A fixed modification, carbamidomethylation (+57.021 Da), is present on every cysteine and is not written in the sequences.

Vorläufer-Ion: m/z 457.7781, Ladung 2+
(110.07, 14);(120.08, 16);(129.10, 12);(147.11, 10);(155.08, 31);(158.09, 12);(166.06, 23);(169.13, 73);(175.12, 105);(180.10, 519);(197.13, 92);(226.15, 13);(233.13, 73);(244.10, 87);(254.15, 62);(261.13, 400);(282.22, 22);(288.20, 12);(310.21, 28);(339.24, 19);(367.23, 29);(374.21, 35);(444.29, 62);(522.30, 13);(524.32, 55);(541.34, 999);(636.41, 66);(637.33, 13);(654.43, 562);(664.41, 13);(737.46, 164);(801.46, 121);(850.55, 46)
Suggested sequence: IM[+15.9949]LPGVLR
Probability: 0.99
Error: -0.3 ppm
Bond coverage: 6 of 7
Ions assigned: int. PG = 155.08, y1-17 = 158.09, y1 = 175.12, b2-64 = 197.13, a2 = 233.13, int. PGV = 254.15, b2 = 261.13, y2 = 288.20, b3-64 = 310.21, int. LPGV = 367.23, b3 = 374.21, y4 = 444.29, y5-17 = 524.32, y5 = 541.34, y6 = 654.43, y7-64 = 737.46, y7 = 801.46

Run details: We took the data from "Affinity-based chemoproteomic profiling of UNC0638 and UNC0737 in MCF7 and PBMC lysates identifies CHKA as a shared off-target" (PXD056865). The biological material was derived from Homo sapiens. Conditions of this sample: strain: peripheral blood mononuclear cells; material: whole cell lysate; extract: affinity pull-down on immobilised UNC0965 (biotinylated UNC0638). For digestion, trypsin was used. Recorded on Q Exactive. The peak lists were processed by MaxQuant, which moves fragments of known charge to their 1+ m/z.